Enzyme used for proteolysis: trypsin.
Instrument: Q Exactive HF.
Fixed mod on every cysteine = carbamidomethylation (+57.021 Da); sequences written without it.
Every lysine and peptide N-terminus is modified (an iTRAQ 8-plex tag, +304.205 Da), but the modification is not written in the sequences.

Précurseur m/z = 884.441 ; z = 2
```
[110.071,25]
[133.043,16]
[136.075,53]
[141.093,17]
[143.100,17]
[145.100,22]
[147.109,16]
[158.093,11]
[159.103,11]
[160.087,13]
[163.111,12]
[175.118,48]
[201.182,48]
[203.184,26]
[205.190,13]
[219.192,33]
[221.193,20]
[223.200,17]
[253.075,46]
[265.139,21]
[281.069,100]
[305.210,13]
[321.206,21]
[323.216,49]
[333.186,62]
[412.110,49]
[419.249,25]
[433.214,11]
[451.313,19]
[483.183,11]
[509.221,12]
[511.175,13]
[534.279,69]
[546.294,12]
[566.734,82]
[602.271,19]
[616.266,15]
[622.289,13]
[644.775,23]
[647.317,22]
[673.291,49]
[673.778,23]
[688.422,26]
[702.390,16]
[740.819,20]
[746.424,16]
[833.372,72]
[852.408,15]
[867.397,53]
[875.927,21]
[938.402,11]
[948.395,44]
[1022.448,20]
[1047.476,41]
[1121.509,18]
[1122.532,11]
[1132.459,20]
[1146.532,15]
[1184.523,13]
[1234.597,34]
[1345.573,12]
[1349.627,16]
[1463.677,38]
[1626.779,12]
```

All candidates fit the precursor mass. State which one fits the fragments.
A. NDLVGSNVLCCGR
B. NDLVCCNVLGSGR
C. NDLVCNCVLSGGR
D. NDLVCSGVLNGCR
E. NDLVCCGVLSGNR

E, NDLVCCGVLSGNR.

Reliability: 0.99
Peak labels:
175.118 y1
433.214 y4
546.294 y5
702.390 y7
1022.448 y9
1121.509 y10
1234.597 y11
1349.627 y12
419.249 b1
534.279 b2
746.424 b4
158.093 y1-NH3
875.927 precursor-NH3++
133.043 imm. C(cam)
305.210 tag ion